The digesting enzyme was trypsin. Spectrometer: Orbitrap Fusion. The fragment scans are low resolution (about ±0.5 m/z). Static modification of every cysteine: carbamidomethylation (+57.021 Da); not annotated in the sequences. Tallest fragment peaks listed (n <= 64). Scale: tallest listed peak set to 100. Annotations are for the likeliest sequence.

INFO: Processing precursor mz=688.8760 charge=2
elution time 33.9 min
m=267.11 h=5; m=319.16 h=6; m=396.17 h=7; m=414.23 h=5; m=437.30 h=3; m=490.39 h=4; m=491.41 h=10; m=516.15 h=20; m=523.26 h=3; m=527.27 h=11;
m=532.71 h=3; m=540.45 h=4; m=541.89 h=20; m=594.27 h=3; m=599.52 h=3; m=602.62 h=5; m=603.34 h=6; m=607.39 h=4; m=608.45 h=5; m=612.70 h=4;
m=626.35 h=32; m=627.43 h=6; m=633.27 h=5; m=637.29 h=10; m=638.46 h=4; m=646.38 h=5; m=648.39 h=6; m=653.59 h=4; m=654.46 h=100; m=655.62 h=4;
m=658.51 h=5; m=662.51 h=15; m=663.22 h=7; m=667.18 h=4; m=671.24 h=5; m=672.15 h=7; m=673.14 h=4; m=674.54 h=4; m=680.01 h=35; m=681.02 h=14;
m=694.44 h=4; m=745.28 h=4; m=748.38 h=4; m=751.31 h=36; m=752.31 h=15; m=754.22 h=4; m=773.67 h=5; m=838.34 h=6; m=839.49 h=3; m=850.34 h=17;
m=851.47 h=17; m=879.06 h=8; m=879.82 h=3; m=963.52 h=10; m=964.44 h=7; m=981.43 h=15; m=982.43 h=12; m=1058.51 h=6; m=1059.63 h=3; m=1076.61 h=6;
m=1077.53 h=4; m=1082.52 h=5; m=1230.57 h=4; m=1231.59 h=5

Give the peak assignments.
{"319.16": "y3", "396.17": "b4-H2O", "527.27": "b5", "626.35": "b6", "627.43": "b6 M+1", "680.01": "parent-H2O²⁺", "694.44": "y6", "751.31": "y7", "752.31": "y7 M+1", "850.34": "y8", "963.52": "y9", "964.44": "y9 M+1", "1076.61": "y10", "1077.53": "y10 M+1", "1230.57": "b12"}

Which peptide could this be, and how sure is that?
TAQILVGDFLGDK (0.99)

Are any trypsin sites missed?
No.